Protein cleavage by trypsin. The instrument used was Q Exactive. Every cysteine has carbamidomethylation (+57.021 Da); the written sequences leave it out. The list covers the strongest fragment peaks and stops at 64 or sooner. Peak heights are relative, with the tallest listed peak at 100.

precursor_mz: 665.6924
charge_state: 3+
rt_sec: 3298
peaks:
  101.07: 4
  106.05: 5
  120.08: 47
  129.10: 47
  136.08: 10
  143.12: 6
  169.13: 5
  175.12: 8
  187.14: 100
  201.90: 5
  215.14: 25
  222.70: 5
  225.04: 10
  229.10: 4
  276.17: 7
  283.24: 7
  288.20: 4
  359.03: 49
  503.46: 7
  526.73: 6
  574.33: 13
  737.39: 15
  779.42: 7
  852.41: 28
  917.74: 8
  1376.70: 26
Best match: TIEFKPTINVDYNATLR, probable
Modified residues: none
Molecular formula: C90H143N23O28
Matched intensity: 62%
Cleavages seen: 7 of 16
Stretches of unproven order: T1-I2, E3-K5, P6-V10, N13-T15
Peak identities: {"120.08": "imm. F", "136.08": "imm. Y", "175.12": "y1", "187.14": "a2", "215.14": "b2", "276.17": "int. FK", "288.20": "y2", "574.33": "y5", "737.39": "y6", "852.41": "y7", "1376.70": "y12"}